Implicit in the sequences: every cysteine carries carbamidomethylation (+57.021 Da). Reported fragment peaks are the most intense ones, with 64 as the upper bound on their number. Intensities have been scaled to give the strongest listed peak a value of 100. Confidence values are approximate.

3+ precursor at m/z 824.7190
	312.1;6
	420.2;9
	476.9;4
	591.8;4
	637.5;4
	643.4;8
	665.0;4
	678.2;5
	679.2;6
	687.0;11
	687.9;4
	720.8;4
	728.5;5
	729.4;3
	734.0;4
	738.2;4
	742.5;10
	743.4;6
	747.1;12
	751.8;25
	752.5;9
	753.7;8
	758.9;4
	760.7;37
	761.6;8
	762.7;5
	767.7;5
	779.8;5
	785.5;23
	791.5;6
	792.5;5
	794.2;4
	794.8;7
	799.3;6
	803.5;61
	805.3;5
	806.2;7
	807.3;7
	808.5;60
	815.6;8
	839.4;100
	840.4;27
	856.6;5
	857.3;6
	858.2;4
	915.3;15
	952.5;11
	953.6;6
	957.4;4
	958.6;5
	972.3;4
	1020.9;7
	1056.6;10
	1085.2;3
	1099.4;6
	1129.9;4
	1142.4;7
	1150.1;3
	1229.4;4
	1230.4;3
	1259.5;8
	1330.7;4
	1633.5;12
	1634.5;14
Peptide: GGVM[Oxidation]ACSHVGGLSGSFIPVSEDHR, 0.99
Modified residues: oxidation on M4 | Elemental formula: C103H162N32O35S2 | Share of listed intensity explained: 59% | Backbone bonds with an ion: 13 of 23 | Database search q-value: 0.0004 | Protein match: UPF0210 protein C8U37_111108 (C8U37_111108, A0A2T5IJL5) | Position in protein: 317-340 | Organism: Trichococcus patagoniensis | Neutral mass: 2471.135 Da
Marked peaks: 312.1 (y(2)), 420.2 (y(7)++), 476.9 (y(8)++), 643.4 (y(5)), 679.2 (b(7)), 687.0 (b(15)++), 742.5 (y(6) or y(14)-NH3++), 751.8 (b(16)-H2O++), 760.7 (b(16)++), 808.5 (b(17)-H2O++), 839.4 (y(7)), 840.4 (y(7) isotope), 915.3 (b(9)), 952.5 (y(8)), 953.6 (y(8) isotope), 972.3 (b(10)), 1020.9 (y(19)++), 1056.6 (y(20)++), 1099.4 (y(9)), 1129.9 (y(21)++), 1142.4 (b(12)), 1229.4 (b(13)), 1230.4 (b(13) isotope), 1330.7 (y(12)), 1633.5 (b(17)), 1634.5 (b(17) isotope)

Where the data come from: Taxon: Trichococcus patagoniensis. The sample: strain: DSM 18806T; material: cells; treatment: growth at 30 °C; extract: French press lysate, in-gel tryptic digest; fraction: gel slice c. Enzyme used for proteolysis: trypsin. Fragmentation: CID; instrument: LTQ Orbitrap. Fragment m/z values are accurate only to about 0.5.